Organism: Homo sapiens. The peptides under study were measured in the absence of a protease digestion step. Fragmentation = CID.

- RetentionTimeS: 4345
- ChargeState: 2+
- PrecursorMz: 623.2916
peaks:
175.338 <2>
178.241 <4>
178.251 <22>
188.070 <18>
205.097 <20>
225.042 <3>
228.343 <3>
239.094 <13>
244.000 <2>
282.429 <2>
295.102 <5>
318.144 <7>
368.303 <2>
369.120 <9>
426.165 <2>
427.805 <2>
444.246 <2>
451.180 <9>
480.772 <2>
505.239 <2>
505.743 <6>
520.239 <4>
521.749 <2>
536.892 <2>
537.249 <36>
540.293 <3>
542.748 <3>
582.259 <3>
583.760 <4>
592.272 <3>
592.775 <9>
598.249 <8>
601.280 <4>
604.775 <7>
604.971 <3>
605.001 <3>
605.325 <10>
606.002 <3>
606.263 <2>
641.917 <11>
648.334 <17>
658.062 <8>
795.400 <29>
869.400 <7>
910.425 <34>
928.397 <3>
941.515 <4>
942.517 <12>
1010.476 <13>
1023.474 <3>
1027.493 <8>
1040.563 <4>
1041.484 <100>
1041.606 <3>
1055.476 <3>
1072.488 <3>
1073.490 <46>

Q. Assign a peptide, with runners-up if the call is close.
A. ATYDFKSDLW, probability 99%

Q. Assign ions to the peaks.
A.
b9: 1041.484
y8: 1073.490
y8(2+): 537.249
y7: 910.425
y6: 795.400
y1: 205.097
y5: 648.334
b4: 451.180
b5: 598.249
b3-H2O: 318.144
y4: 520.239
b8: 928.397
b9-H2O: 1023.474
y8-H2O: 1055.476
internal YDF: 426.165
internal KSDL: 444.246

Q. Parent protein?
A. TRAF2 and NCK-interacting protein kinase (TNIK, Q9UKE5), residues 208 to 217.